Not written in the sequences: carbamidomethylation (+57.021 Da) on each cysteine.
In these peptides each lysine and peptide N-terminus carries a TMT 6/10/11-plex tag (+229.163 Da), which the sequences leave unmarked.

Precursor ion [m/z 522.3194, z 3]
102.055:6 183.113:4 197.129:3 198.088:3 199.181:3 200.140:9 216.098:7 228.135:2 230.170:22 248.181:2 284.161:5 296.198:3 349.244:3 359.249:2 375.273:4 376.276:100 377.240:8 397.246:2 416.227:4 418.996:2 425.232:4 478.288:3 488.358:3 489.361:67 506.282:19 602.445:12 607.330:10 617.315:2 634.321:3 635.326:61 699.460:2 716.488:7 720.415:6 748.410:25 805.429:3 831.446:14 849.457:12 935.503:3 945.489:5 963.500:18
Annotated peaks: 376.276 is y1 +K | 489.361 is y2 +I | 602.445 is y3 +L | 716.488 is y4 +N | 377.240 is b1 +F | 506.282 is b2 +E | 635.326 is b3 +E | 748.410 is b4 +L | 849.457 is b5 +T | 963.500 is b6 +N | 359.249 is y1-NH3 | 699.460 is y4-NH3 | 617.315 is b3-H2O | 831.446 is b5-H2O | 945.489 is b6-H2O | 349.244 is a1 | 478.288 is a2 | 607.330 is a3 | 720.415 is a4 | 935.503 is a6 | 198.088 is TN-H2O internal | 200.140 is NL-CO internal | 216.098 is TN internal | 228.135 is NL internal | 102.055 is immonium E | 230.170 is intact tag
ID: FEELTNLIK
Certainty: secure
Not ruled out: n/a
Modified residues: only the fixed ones
Error: +5.5 ppm
Bonds covered: 8 of 8
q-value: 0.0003
Protein: Eukaryotic translation initiation factor 3 subunit C (EIF3C, A0A669EGU9)
Taxon: Oreochromis niloticus
Observed mass: 1563.936 Da
Order not fixed by the main ion series: none

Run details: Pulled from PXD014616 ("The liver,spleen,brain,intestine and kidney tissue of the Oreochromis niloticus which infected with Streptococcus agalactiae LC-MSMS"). Origin (species): Oreochromis niloticus niloticus. The sample: fraction: 5. Enzyme used for proteolysis: trypsin. MS instrument: Q Exactive | fragmentation: HCD.